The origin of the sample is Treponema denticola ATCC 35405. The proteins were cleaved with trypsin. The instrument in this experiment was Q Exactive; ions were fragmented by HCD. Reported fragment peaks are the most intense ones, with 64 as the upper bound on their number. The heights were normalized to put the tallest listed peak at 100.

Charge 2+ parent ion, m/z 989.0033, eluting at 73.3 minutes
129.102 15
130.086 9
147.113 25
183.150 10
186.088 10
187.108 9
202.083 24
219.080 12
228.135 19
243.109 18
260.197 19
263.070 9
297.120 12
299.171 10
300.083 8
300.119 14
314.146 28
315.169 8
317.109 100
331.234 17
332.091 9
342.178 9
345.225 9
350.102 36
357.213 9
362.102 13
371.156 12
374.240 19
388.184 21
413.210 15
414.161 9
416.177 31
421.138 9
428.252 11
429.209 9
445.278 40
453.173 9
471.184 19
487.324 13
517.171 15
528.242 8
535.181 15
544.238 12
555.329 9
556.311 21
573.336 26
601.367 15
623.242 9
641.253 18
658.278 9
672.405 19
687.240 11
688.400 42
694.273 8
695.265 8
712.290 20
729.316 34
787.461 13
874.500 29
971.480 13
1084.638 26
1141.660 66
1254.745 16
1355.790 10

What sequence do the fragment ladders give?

The precursor has m/z 989.0033 and charge 2+, which gives a neutral mass of 1975.992 Da.

We read the y series from the C-terminus, starting from water plus a proton (19.018):
y1 147.113: +128.095 = K
y2 260.197: +113.084 = L/I
y3 374.240: +114.043 = N
y4 487.324: +113.084 = L/I
y5 601.367: +114.043 = N
y6 688.400: +87.033 = S
y7 787.461: +99.061 = V
y8 874.500: +87.039 = S
y10 1084.638: +210.138 = a mass that would fit L/I + P
y11 1141.660: +57.022 = G
y12 1254.745: +113.085 = L/I
y13 1355.790: +101.045 = T
Subtracting the last y ion from MH+: 621.21 = a gap, not read here

From a start of one proton (1.007), the b ions read from the N-terminal end:
b 350.102: +349.095 = a gap, not read here
b 421.138: +71.036 = A
b 535.181: +114.043 = possibly N, or G + G

Joining the ladders at b 535.181 and y 1355.790: 87.04 = S

These steps get as far as <gap 349.095>A<gap 114.043>STLG<gap 210.138>SVSNLNLK, leaving the gaps open. L is written for L/I.

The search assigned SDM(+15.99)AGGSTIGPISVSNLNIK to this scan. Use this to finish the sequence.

349.095 = SDM(+15.99) (calculated 349.094)
114.043 = GG (calculated 114.043)
210.138 = PI (calculated 210.137)
The whole peptide comes to 1975.988 Da, against 1975.992 measured.

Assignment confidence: 0.99
Ion assignments: 129.102 = y1-H2O; 130.086 = y1-NH3; 147.113 = y1; 186.088 = internal AGG; 202.083 = internal GGS; 260.197 = y2; 315.169 = internal SNL; 332.091 = b3-H2O; 342.178 = internal NLN; 350.102 = b3; 357.213 = y3-NH3; 374.240 = y3; 388.184 = internal SVSN; 414.161 = b5-CH4SO; 421.138 = b4; 429.209 = internal SNLN; 471.184 = b6-CH4SO; 487.324 = y4; 517.171 = b6-H2O; 535.181 = b6; 601.367 = y5; 688.400 = y6; 787.461 = y7; 874.500 = y8; 1084.638 = y10; 1141.660 = y11; 1254.745 = y12; 1355.790 = y13